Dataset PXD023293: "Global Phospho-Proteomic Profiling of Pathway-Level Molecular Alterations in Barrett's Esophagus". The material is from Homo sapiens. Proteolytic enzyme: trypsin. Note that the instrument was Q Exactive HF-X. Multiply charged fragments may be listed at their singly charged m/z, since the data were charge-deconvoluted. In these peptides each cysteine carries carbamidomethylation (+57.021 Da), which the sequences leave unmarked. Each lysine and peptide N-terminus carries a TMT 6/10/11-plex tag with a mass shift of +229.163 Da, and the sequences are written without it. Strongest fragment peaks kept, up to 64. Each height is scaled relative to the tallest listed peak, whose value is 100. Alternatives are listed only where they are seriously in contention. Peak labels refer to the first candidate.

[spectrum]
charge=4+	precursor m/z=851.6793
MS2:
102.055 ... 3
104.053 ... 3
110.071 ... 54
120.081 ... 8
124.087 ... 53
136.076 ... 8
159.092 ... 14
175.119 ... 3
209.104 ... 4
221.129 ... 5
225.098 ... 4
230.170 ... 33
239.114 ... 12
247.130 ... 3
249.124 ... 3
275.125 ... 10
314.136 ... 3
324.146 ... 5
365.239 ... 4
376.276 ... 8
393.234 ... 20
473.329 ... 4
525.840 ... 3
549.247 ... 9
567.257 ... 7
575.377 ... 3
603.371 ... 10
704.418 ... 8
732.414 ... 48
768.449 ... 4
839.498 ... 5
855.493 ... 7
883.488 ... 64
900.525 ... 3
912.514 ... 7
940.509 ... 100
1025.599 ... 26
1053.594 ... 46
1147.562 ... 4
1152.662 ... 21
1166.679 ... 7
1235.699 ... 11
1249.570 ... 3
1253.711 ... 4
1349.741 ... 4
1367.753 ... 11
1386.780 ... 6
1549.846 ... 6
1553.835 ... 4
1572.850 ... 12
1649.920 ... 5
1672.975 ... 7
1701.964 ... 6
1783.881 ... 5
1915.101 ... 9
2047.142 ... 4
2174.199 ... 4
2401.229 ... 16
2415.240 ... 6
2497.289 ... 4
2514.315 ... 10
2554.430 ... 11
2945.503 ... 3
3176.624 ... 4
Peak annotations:
567.257  y4
393.234  b1
603.371  b3
732.414  b4
1152.662  b8
1253.711  b9
1367.753  b10
1553.835  b11
1783.881  b13
2401.229  b16
2514.315  b17
549.247  y4-H2O
275.125  y4-H2O++
1235.699  b9-H2O
1349.741  b10-H2O
2497.289  b17-NH3
365.239  a1
575.377  a3
704.418  a4
102.055  imm. E
104.053  imm. M
110.071  imm. H
120.081  imm. F
136.076  imm. Y
159.092  imm. W
230.170  intact tag
Sequence: YPIEHGIITNWDDMEKIWHHTFY (confidence 99%)
Mods: only the fixed ones
Mass error: -0.6 ppm
Precursor neutral mass: 3402.688 Da
Termini: one end was not made by the enzyme